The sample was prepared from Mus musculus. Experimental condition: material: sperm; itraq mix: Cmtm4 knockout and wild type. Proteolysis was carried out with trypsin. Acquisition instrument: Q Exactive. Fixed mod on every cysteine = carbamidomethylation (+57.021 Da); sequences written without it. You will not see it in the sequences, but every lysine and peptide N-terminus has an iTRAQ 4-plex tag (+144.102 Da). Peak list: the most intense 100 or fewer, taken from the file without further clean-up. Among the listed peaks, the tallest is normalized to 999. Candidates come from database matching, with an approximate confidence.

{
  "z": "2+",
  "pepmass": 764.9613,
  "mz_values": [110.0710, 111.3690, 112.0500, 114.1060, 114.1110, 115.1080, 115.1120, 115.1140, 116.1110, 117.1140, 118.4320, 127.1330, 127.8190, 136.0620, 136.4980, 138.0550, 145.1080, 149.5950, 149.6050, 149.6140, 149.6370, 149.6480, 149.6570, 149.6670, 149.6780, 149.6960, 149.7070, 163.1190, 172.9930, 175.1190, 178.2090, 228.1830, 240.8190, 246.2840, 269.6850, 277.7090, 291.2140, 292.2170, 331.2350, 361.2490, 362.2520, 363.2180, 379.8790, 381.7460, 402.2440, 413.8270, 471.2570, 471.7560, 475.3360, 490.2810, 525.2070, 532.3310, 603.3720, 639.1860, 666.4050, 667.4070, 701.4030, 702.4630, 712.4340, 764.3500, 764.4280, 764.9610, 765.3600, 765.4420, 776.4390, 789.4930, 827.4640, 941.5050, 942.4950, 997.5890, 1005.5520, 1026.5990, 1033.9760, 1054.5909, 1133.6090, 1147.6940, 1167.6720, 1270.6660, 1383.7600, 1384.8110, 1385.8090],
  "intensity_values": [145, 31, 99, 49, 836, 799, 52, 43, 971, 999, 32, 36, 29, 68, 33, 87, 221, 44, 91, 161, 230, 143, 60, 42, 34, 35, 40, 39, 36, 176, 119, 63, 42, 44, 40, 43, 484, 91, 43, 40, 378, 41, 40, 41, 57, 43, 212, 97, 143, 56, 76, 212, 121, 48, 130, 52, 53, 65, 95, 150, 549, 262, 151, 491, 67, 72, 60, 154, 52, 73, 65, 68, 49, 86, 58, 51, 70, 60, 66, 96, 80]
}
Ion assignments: [(291.2140, "y1"), (362.2520, "y2"), (475.3360, "y3"), (702.4630, "y5"), (789.4930, "y6"), (997.5890, "y8"), (532.3310, "b2"), (603.3720, "b3"), (827.4640, "b5"), (941.5050, "b6"), (471.2570, "b6^2"), (1054.5909, "b7"), (1167.6720, "b8"), (1026.5990, "a7"), (764.9610, "prec^2"), (110.0710, "imm(H)"), (145.1080, "tag ion"), (114.1060, "reporter ion"), (114.1110, "reporter ion"), (115.1080, "reporter ion"), (115.1120, "reporter ion"), (115.1140, "reporter ion"), (116.1110, "reporter ion"), (117.1140, "reporter ion"), (292.2170, "y1 isotope"), (471.7560, "b6^2 isotope")]
Candidate: KDAHSNLLAK, 99%
Modifications: only the fixed ones | Chemical formula: C59[13C]9H117N18[15N]3O18 | Monoisotopic mass: 1527.9098 Da | Cleavages seen: 8 of 9 | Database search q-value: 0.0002 | Protein: Protein NipSnap homolog 2 (Nipsnap2, O55126) | Protein positions: 53-62 | Protein's organism: Mus musculus | Measured neutral mass: 1527.908 Da | Order not fixed by the main ion series: K1-D2